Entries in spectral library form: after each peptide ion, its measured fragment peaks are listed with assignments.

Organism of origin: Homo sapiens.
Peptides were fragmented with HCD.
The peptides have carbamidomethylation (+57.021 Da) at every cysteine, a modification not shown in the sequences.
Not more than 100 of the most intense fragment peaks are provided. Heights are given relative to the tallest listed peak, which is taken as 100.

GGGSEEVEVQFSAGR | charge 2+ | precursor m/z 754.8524
- 115.051 [4%] b2
- 127.050 [3%] internal-GS-H2O
- 129.102 [3%]
- 136.075 [3%]
- 145.061 [3%] internal-GS
- 147.112 [3%]
- 158.092 [3%] y1-NH3
- 172.072 [4%] b3
- 175.119 [7%] y1
- 183.113 [3%]
- 184.072 [2%]
- 199.071 [11%] internal-SE-H2O
- 201.123 [4%] internal-EV-CO
- 211.108 [3%] internal-EV-H2O
- 214.082 [4%]
- 217.081 [6%] internal-SE
- 226.118 [3%]
- 227.084 [1%]
- 229.118 [6%] internal-EV
- 231.109 [4%]
- 232.140 [11%] y2
- 238.082 [3%]
- 241.095 [8%] b4-H2O
- 256.093 [6%] internal-GSE-H2O
- 259.100 [8%]
- 274.103 [3%] internal-GSE
- 283.103 [3%]
- 295.104 [2%]
- 296.087 [3%]
- 303.177 [12%] y3
- 307.103 [4%]
- 312.157 [2%]
- 313.113 [4%]
- 324.130 [3%]
- 325.114 [4%]
- 328.113 [4%] internal-SEE-H2O
- 340.150 [5%] internal-EEV-H2O
- 342.141 [4%]
- 343.124 [3%]
- 346.123 [6%] internal-SEE
- 346.180 [2%]
- 352.125 [12%]
- 353.111 [3%]
- 357.178 [1%] internal-EVQ
- 358.163 [4%] internal-EEV
- 370.136 [17%] b5-H2O
- 382.170 [3%]
- 385.135 [3%]
- 388.147 [7%] b5
- 390.209 [27%] y4
- 403.145 [2%] internal-GSEE
- 427.181 [1%]
- 442.150 [1%]
- 451.192 [3%]
- 453.172 [3%]
- 463.158 [3%]
- 469.199 [3%]
- 470.334 [3%]
- 471.184 [2%]
- 481.167 [11%]
- 487.208 [1%]
- 489.199 [3%]
- 494.079 [4%]
- 499.178 [18%] b6-H2O
- 517.190 [11%] b6
- 537.278 [39%] y5
- 553.231 [1%]
- 571.241 [6%]
- 580.235 [7%]
- 588.261 [5%] a7
- 598.249 [12%] b7-H2O
- 610.213 [1%]
- 616.256 [12%] b7
- 628.218 [1%]
- 634.815 [4%]
- 647.325 [4%] y6-H2O
- 648.309 [7%] y6-NH3
- 665.336 [56%] y6
- 669.337 [6%]
- 709.283 [3%]
- 717.302 [1%] a8
- 724.877 [2%]
- 727.289 [6%] b8-H2O
- 737.346 [3%]
- 745.293 [8%] b8
- 747.383 [1%] y7-NH3
- 764.403 [57%] y7
- 826.354 [2%] b9-H2O
- 844.373 [5%] b9
- 875.441 [6%] y8-H2O
- 876.431 [5%]
- 893.446 [100%] y8
- 981.468 [3%]
- 992.515 [66%] y9
- 1080.521 [1%]
- 1103.551 [5%] y10-H2O
- 1104.536 [4%] y10-NH3
- 1121.558 [36%] y10
- 1232.585 [3%] y11-H2O
- 1250.605 [11%] y11
Confidence: confident

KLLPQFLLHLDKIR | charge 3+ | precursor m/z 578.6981
- 110.072 [21%] imm. H
- 115.087 [13%]
- 120.081 [17%] imm. F
- 129.102 [45%]
- 136.075 [6%]
- 159.076 [5%]
- 175.119 [16%] y1
- 197.165 [20%]
- 198.124 [13%]
- 199.180 [66%]
- 224.175 [3%] b2-H2O
- 225.160 [9%] b2-NH3
- 226.118 [55%]
- 227.176 [20%]
- 233.165 [7%]
- 242.186 [5%] b2
- 251.149 [5%]
- 254.149 [5%]
- 261.159 [7%]
- 276.133 [3%]
- 277.118 [6%]
- 288.202 [3%] y2
- 320.233 [3%]
- 337.259 [13%] b3-H2O
- 355.270 [12%] b3
- 364.232 [5%] b6++
- 367.233 [11%]
- 368.710 [11%]
- 372.190 [3%]
- 373.186 [34%] internal-PQF
- 386.757 [3%]
- 389.218 [7%] internal-QFL
- 391.237 [25%] y6++
- 392.192 [12%]
- 401.197 [5%]
- 416.297 [30%] y3
- 436.716 [26%]
- 447.779 [8%] y7++
- 455.283 [13%]
- 458.275 [7%]
- 460.609 [18%] y11+++
- 464.960 [3%]
- 465.281 [5%]
- 470.332 [3%]
- 472.234 [13%]
- 480.318 [16%]
- 486.271 [27%] internal-LPQF
- 491.627 [7%]
- 497.303 [3%]
- 497.633 [11%]
- 498.303 [7%] y12+++
- 503.308 [100%]
- 511.827 [7%]
- 531.327 [18%] y4
- 544.391 [19%]
- 568.369 [8%]
- 571.363 [9%]
- 573.021 [5%] precursor-NH3+++
- 573.356 [8%] precursor-NH3+++ 13C
- 599.352 [13%] internal-PQFLL
- 632.875 [4%] y10-H2O++
- 633.376 [16%] y10-NH3++
- 641.901 [50%]
- 644.408 [34%] y5
- 659.418 [15%]
- 660.411 [6%]
- 672.888 [6%]
- 681.402 [6%] y11-H2O++
- 690.411 [100%] y11++
- 696.925 [8%]
- 697.418 [17%]
- 705.933 [21%]
- 711.419 [4%]
- 727.451 [6%] b6
- 736.416 [9%] internal-PQFLLH
- 737.434 [6%]
- 739.412 [5%]
- 745.452 [7%]
- 745.952 [8%]
- 746.953 [36%] y12++
- 754.458 [89%]
- 754.959 [99%]
- 772.502 [17%]
- 781.466 [42%] y6
- 803.489 [9%] y13++
- 804.002 [9%]
- 849.503 [5%]
- 854.412 [5%]
- 872.421 [9%]
- 894.550 [29%] y7
- 909.561 [25%]
- 943.461 [6%]
- 953.616 [7%] b8
- 964.518 [6%]
- 1007.635 [14%] y8
- 1022.650 [12%]
- 1135.731 [8%]
- 1154.705 [19%] y9
- 1155.694 [11%]
- 1282.784 [11%]
Confidence: confident